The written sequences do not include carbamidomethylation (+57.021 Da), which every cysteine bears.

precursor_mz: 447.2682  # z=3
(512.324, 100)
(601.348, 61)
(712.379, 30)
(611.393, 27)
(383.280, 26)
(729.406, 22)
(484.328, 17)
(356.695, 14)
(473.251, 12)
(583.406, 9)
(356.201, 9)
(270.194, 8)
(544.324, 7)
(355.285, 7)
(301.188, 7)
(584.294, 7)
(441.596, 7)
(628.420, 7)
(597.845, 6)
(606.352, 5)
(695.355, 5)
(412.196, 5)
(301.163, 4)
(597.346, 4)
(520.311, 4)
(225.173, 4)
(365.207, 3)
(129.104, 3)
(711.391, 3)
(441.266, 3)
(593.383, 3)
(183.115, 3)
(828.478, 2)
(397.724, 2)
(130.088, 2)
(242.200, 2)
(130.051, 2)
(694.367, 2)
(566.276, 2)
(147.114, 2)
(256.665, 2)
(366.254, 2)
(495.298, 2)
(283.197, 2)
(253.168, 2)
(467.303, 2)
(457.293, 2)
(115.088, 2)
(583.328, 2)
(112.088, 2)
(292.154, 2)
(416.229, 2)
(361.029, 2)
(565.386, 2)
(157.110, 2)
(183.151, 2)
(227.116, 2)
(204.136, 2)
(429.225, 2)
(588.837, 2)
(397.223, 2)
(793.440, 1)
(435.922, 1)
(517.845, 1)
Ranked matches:
#1 RLLEVQGSRPGK (prob. 99%)
Mods: none
Formula: C57H102N20O17
Bonds covered: 10 of 11
Protein: Serine/threonine-protein phosphatase PP1-alpha catalytic subunit (PPP1CA, P62136)
Taxon: Homo sapiens
Measured neutral mass: 1338.783 Da
Order not fixed by the main ion series: R1-L2
Peak annotations:
147.114 → y1
204.136 → y2
301.188 → y3
457.293 → y4
544.324 → y5
601.348 → y6
729.406 → y7
365.207 → y7++
828.478 → y8
270.194 → b2
383.280 → b3
512.324 → b4
256.665 → b4++
611.393 → b5
520.311 → b9++
597.346 → b11++
129.104 → y1-H2O
130.088 → y1-NH3
711.391 → y7-H2O
712.379 → y7-NH3
356.201 → y7-H2O++
356.695 → y7-NH3++
253.168 → b2-NH3
366.254 → b3-NH3
495.298 → b4-NH3
593.383 → b5-H2O
588.837 → b11-NH3++
242.200 → a2
355.285 → a3
484.328 → a4
441.266 → parent-H2O+++
441.596 → parent-NH3+++
301.163 → GSR internal
429.225 → QGSR internal
112.088 → immonium R-NH3

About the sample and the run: The sample was obtained from Homo sapiens. Fragmentation was done with HCD.